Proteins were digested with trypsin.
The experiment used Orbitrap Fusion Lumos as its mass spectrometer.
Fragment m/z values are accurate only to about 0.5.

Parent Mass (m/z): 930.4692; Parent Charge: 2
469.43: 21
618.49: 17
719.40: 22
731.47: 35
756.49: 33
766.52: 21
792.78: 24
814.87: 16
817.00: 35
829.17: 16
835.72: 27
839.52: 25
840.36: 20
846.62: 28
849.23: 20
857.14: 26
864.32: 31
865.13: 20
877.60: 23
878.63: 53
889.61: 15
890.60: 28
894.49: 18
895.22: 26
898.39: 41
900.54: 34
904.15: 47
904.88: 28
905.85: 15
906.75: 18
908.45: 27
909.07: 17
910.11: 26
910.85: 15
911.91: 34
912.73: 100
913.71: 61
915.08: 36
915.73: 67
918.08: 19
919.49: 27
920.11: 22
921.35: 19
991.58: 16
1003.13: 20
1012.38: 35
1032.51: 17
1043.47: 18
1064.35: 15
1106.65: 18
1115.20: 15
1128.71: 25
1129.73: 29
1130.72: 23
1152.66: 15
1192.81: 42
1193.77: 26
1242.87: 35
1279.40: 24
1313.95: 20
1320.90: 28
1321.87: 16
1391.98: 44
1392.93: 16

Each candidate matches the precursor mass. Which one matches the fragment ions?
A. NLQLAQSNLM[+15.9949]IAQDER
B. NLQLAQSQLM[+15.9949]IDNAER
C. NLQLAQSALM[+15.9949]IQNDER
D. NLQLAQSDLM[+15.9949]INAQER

A - NLQLAQSNLM[+15.9949]IAQDER. The matched b and y ions number 12 for A, 6 for B, 6 for C and 7 for D.

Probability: 99%
Annotated peaks: y7 (878.63), y12 (1391.98), y10 (1192.81), y14++ (817.00), b11 (1242.87), y6 (731.47), b10 (1129.73), y11 (1320.90), y10 isotope (1193.77), b10 isotope (1130.72), b4 (469.43), b12 (1313.95), y5 (618.49), y8 (991.58), y12 isotope (1392.93), y11 isotope (1321.87)